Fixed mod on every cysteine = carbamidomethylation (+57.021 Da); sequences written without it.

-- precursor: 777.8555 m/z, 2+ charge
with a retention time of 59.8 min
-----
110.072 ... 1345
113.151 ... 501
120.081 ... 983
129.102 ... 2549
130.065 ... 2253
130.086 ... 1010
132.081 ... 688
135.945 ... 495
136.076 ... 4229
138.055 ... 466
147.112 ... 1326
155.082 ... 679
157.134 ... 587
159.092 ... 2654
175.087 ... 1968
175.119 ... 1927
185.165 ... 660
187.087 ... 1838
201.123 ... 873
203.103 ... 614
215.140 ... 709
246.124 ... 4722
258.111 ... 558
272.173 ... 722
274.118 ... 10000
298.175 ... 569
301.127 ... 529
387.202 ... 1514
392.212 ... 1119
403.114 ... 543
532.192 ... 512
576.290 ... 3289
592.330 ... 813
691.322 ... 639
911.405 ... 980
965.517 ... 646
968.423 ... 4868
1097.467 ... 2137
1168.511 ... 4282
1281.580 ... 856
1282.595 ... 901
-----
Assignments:
  175.119 y1+
  576.290 y6+
  691.322 y7+
  911.405 y9+
  968.423 y10+
  1097.467 y11+
  1168.511 y12+
  1281.580 y13+
  274.118 b2+
  387.202 b3+
  246.124 a2+
  136.076 immonium Y
  159.092 immonium W
Candidates:
#1 SWIAEGGYDAAMGAR (99%)
Modified residues: none; Molecular formula: C67H99N19O22S; Matched intensity: 61%; Neutral mass: 1553.696 Da

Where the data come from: Digestion of the proteins employed trypsin. Instrument: Q Exactive (fragmentation by HCD).